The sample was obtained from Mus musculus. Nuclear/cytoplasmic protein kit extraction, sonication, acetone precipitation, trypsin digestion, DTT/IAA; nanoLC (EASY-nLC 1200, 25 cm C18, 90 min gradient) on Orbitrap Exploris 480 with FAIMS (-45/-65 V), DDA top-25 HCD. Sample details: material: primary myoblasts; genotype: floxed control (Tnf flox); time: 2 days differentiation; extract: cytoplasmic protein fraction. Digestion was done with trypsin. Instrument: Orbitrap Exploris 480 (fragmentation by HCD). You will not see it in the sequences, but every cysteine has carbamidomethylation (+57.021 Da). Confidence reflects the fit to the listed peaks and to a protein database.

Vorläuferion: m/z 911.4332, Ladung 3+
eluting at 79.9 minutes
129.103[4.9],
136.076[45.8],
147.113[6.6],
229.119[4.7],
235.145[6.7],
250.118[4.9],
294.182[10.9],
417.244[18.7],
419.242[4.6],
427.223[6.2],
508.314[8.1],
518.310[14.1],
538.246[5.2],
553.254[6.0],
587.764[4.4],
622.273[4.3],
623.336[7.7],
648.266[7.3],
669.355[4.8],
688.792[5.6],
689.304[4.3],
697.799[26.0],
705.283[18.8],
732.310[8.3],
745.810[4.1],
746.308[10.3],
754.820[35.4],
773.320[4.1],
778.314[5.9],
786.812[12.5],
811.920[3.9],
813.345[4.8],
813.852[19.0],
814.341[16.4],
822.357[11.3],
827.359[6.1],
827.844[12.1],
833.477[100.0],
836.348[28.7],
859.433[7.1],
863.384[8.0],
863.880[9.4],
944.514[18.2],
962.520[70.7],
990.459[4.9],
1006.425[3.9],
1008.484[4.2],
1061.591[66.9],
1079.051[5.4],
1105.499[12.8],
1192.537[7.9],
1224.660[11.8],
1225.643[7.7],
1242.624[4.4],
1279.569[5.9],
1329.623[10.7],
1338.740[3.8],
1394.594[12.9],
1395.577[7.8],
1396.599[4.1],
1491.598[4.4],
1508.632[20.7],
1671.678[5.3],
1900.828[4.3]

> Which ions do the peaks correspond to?
y1 +K at 147.11, y2 +F at 294.18, y4 +TI at 508.31, y5 +D at 623.34, y7 +PL at 833.48, y7(2+) at 417.24, y8 +E at 962.52, y9 +V at 1061.59, y10 +Y at 1224.66, b5 at 518.31, b8 +PED at 859.43, b10 +MD at 1105.50, b10(2+) at 553.25, b11 +S at 1192.54, b12 +S at 1279.57, b13 +D at 1394.59, b13(2+) at 697.80, b14 +N at 1508.63, b14(2+) at 754.82, b15(2+) +Y at 836.35, y1-H2O at 129.10, y8-H2O at 944.51, b11-H2O(2+) at 587.76, b13-H2O(2+) at 688.79, b14-NH3 at 1491.60, b14-H2O(2+) at 745.81, b14-NH3(2+) at 746.31, b15-NH3(2+) at 827.84, VE internal at 229.12, PLAH internal at 419.24, immonium Y at 136.08

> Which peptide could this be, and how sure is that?
1. VPLAHPEDMDSSDNYVEPLDTIFK, 0.99